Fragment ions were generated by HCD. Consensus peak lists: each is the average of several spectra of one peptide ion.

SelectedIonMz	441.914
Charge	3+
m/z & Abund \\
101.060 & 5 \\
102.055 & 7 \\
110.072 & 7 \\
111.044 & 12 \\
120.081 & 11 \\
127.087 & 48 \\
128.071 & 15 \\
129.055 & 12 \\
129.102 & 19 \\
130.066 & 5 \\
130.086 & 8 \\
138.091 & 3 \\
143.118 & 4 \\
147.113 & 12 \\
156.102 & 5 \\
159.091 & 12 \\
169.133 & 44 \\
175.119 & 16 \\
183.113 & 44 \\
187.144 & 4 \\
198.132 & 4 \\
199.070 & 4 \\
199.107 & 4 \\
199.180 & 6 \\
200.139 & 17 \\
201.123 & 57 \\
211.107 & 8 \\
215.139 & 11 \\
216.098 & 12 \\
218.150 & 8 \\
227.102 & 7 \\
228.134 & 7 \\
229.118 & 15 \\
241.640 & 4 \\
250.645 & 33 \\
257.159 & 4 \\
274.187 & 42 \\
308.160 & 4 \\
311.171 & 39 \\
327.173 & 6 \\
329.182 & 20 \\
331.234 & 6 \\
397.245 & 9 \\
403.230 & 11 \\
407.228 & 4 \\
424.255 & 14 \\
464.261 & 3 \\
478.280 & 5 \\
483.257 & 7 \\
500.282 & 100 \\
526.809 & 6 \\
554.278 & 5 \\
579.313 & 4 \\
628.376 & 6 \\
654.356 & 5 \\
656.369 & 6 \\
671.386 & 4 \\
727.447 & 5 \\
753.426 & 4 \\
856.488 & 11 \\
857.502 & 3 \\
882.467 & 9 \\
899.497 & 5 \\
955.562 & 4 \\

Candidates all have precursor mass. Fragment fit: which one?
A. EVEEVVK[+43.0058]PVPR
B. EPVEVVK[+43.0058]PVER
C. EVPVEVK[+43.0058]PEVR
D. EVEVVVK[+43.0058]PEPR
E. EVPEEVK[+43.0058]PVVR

C, which is EVPVEVK[+43.0058]PEVR. The b and y ion matches total 2 for A, 7 for B, 9 for C, 2 for D and 3 for E.

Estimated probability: 85%
Alternative assignments: [+43.0058]-EVPVEVKPEVR: 10%
Explained peaks under the best match:
102.055 → a1+
175.119 → y1+
199.107 → int. PE-CO
201.123 → a2+
211.107 → b2-H2O+
227.102 → int. PE
229.118 → b2+
241.640 → y4-H2O++
250.645 → y4++
257.159 → y2-NH3+
274.187 → y2+
308.160 → b3-H2O+
403.230 → y3+
407.228 → b4-H2O+
483.257 → y4-NH3+
500.282 → y4+
554.278 → b5+
654.356 → y5-NH3+
671.386 → y5+
753.426 → y6-NH3+
882.467 → y7-NH3+
899.497 → y7+